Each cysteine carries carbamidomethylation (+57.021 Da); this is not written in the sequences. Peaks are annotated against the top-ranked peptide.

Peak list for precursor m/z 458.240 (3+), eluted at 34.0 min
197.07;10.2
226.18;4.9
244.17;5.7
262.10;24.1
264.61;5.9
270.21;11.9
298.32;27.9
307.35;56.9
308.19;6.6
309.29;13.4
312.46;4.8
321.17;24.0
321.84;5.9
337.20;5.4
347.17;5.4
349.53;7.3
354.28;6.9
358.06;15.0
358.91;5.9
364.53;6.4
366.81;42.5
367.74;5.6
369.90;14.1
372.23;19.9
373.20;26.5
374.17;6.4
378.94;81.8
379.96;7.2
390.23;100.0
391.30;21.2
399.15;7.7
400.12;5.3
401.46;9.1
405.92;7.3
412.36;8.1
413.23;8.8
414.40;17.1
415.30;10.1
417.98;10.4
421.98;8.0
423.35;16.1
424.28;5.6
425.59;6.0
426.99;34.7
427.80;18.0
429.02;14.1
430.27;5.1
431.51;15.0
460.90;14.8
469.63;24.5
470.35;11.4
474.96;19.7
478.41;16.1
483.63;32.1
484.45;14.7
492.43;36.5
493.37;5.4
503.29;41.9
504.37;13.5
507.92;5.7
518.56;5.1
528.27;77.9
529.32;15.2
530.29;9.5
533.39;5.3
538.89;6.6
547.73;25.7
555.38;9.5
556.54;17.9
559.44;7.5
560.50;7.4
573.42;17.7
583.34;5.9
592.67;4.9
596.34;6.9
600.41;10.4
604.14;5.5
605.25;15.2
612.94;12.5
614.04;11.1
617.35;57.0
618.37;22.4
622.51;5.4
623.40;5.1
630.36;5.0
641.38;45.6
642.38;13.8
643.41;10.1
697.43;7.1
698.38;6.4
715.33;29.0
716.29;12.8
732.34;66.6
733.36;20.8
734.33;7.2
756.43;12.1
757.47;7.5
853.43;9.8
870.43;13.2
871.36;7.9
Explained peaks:
- 262.10: y2+
- 390.23: y3+
- 503.29: y4+
- 617.35: y5+
- 309.29: y5++
- 732.34: y6+
- 366.81: y6++
- 423.35: y7++
- 630.36: y10++
- 270.21: b2+
- 399.15: b3+
- 528.27: b4+
- 641.38: b5+
- 321.17: b5++
- 756.43: b6+
- 378.94: b6++
- 870.43: b7+
- 492.43: b8++
- 556.54: b9++
- 244.17: y2-H2O+
- 372.23: y3-H2O+
- 373.20: y3-NH3+
- 374.17: y3-NH3+ 13C
- 391.30: y3+ 13C
- 504.37: y4+ 13C
- 529.32: b4+ 13C
- 618.37: y5+ 13C
- 642.38: b5+ 13C
- 733.36: y6+ 13C
- 757.47: b6+ 13C
- 871.36: b7+ 13C
Candidates, best first:
1. LREEIDNLQDK: 99%
Elemental formula: C57H97N17O22
Monoisotopic mass: 1371.6994 Da
Matched intensity: 53%
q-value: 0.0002
Protein: C2 domain-containing protein (TCDM_11424, V5B4V3)
Position in protein: 356-366
Protein's organism: Trypanosoma cruzi
Measured neutral mass: 1371.698 Da
Order not shown by the fragments: D10-K11

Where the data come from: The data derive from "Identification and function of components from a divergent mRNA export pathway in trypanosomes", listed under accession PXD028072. In terms of species, the sample is from Trypanosoma cruzi Dm28c. Sample conditions: strain: Dm28c; genotype: wild type. Digestion protease: trypsin. Recorded on LTQ Orbitrap XL ETD. Fragment m/z values are accurate only to about 0.5.